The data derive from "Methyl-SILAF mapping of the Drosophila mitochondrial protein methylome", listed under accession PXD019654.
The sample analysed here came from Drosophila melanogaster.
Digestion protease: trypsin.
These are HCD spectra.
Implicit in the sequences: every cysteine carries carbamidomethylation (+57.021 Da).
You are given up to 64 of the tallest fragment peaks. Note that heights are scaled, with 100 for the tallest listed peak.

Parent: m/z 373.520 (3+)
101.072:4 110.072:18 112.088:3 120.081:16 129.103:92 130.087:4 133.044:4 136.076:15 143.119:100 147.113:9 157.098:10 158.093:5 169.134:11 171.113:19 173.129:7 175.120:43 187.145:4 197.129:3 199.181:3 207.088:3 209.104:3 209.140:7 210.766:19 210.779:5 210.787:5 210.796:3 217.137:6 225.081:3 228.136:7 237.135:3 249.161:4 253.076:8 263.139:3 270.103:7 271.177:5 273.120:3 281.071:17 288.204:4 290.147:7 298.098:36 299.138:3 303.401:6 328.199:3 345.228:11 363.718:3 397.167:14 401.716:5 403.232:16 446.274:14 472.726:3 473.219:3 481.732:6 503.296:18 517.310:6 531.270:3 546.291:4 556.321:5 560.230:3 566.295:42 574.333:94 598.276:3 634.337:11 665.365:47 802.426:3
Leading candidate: GVCHVYIDR
Confidence: 99%
PTMs: only the fixed ones
Elemental formula: C48H75N15O14S
Calculated monoisotopic mass: 1117.5339 Da
Intensity explained: 40%
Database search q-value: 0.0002
From protein: Delta-1-pyrroline-5-carboxylate synthase (P5CS, Q9VNW6)
Location: 568-576
Species: Drosophila melanogaster
Cleavage: one end was not made by the enzyme
Interpreted peaks: 110.07 = imm. H | 112.09 = imm. R-NH3 | 129.10 = a2 | 133.04 = imm. C(cam) | 136.08 = imm. Y | 157.10 = b2 | 158.09 = y1-NH3 | 175.12 = y1 | 273.12 = y2-NH3 | 290.15 = y2 | 397.17 = int(VCH) | 401.72 = y6(2+) | 403.23 = y3 | 473.22 = y7-NH3(2+) | 481.73 = y7(2+) | 531.27 = y8(2+) | 560.23 = int(CHVY) | 566.30 = y4 | 665.37 = y5 | 802.43 = y6